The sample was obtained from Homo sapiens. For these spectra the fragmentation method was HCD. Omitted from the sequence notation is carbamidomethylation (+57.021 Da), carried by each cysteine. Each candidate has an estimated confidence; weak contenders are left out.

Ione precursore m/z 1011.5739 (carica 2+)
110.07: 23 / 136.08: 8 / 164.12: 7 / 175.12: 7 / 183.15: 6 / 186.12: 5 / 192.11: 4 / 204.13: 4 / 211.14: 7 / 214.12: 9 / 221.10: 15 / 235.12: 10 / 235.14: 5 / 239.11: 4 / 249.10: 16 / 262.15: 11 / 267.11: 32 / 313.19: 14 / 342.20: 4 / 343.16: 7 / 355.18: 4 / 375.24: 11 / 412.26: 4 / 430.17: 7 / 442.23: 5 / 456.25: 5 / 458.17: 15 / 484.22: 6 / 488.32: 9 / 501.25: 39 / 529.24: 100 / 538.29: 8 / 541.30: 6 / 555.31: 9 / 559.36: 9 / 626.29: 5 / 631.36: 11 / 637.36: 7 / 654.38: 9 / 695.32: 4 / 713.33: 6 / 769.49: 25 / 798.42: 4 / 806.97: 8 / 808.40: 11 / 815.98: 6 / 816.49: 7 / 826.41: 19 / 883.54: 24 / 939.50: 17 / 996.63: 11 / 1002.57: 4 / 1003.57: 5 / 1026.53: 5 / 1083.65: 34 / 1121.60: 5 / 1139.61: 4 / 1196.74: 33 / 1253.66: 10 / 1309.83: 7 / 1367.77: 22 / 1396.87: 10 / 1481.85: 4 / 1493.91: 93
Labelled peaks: 110.07 [immonium H], 136.08 [immonium Y], 175.12 [y1], 183.15 [PL-CO internal], 211.14 [PL internal], 235.12 [HP internal], 235.14 [a2], 239.11 [EH-CO internal], 249.10 [EH-H2O internal], 262.15 [y2], 267.11 [EH internal], 375.24 [y3], 430.17 [YEH internal], 488.32 [y4], 501.25 [a4], 529.24 [b4], 559.36 [y5], 626.29 [b5], 695.32 [b6-H2O], 713.33 [b6], 769.49 [y7], 798.42 [a7], 806.97 [y15-H2O++], 808.40 [b7-H2O], 815.98 [y15++], 826.41 [b7], 883.54 [y8], 939.50 [b8], 996.63 [y9], 1002.57 [prec-H2O++], 1026.53 [b9], 1083.65 [y10], 1121.60 [b10-H2O], 1139.61 [b10], 1196.74 [y11], 1253.66 [b11], 1309.83 [y12], 1396.87 [y13], 1493.91 [y14]
Best match: VYEHPSILSLNPLALISR
Confidence: 99%
Molecular formula: C93H152N24O26 | Theoretical neutral mass: 2021.1310 Da | Bonds covered: 14 of 17 | Neutral mass: 2021.133 Da